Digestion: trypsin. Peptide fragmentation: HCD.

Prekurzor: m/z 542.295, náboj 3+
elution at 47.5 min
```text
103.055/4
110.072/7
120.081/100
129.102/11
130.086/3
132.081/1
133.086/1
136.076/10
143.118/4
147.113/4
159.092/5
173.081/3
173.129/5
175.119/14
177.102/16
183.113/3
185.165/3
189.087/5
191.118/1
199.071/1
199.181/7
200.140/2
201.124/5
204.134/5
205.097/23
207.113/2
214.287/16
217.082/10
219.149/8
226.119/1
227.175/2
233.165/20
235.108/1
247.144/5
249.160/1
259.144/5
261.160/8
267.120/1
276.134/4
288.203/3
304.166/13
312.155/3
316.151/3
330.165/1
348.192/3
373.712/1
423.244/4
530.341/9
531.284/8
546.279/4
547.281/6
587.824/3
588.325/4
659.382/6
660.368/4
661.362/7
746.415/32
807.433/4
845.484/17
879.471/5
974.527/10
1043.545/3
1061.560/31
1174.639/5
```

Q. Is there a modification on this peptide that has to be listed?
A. None to report.

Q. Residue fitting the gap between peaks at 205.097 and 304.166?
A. Measured gap 99.069 versus residue mass 99.068: a match to valine (V).

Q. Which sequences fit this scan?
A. FGVFLSEVSENKLR, probability 99%

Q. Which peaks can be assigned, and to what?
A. immonium F (120.081) | y6 (746.415) | y9 (1061.560) | b2 (205.097) | int(FL-28) (233.165) | y7 (845.484) | a2 (177.102) | y1 (175.119) | b3 (304.166) | y8 (974.527) | int(SE) (217.082) | y4 (530.341) | y9^2 (531.284) | int(FL) (261.160) | int(VF-28) (219.149) | y11^2 (661.362) | y5 (659.382) | int(LS) (201.124) | y10 (1174.639) | int(SE-28) (189.087) | int(VF) (247.144) | int(LS-28) (173.129) | y10^2 M+1 (588.325) | y7^2 (423.244) | y10^2 (587.824) | int(LSE-18) (312.155) | int(LS-18) (183.113) | y2 (288.203) | int(SEV) (316.151) | int(FLS) (348.192) | y9-18 (1043.545) | y3-17^2 (200.140) | y6^2 (373.712) | int(LSE) (330.165) | int(SE-18) (199.071)

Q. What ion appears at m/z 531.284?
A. m/z 531.284 is y9^2: the last 9 residues (SEVSENKLR), charge 2+.

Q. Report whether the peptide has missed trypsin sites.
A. 1, after K12.

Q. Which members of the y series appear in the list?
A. y1, y2, y4, y5, y6, y7, y8, y9, y10 and y11.

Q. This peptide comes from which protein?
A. Volume-regulated anion channel subunit LRRC8D (LRRC8D, Q7L1W4, Homo sapiens), residues 434 to 447; the same sequence is also encoded elsewhere (other genes: 2).